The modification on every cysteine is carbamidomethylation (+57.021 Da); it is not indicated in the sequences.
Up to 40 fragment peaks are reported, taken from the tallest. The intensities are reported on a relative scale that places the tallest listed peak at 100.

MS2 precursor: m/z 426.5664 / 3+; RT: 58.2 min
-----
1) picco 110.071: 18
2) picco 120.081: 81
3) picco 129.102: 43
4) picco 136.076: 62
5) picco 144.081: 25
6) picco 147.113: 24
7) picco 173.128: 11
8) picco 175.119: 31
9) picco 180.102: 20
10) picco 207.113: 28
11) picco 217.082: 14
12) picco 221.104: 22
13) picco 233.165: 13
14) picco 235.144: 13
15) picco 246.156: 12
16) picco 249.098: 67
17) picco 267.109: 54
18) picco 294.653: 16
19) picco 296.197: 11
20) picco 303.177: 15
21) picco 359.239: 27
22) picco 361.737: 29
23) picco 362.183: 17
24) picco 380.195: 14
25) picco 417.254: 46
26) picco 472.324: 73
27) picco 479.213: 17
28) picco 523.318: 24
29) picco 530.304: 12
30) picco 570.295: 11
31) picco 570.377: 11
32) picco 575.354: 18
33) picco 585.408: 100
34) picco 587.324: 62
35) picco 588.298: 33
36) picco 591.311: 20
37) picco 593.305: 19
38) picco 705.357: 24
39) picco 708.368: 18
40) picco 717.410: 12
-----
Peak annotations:
136.076,Y immonium
587.324,y5
175.119,y1
479.213,b4
303.177,y2
235.144,a2
530.304,y4
570.295,y5-NH3
Shortlist:
  VYSEVIGNIQR, high
PTMs: none | Elemental formula: C56H92N16O18 | Precursor mass error: -0.1 ppm | Share of listed intensity explained: 19% | Cleavages seen: 5 of 10 | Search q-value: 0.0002

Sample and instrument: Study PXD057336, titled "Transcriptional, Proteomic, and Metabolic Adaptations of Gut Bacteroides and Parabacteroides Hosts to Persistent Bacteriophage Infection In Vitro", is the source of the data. The digesting enzyme was trypsin. MS instrument: Orbitrap Exploris 480 | fragmentation: HCD.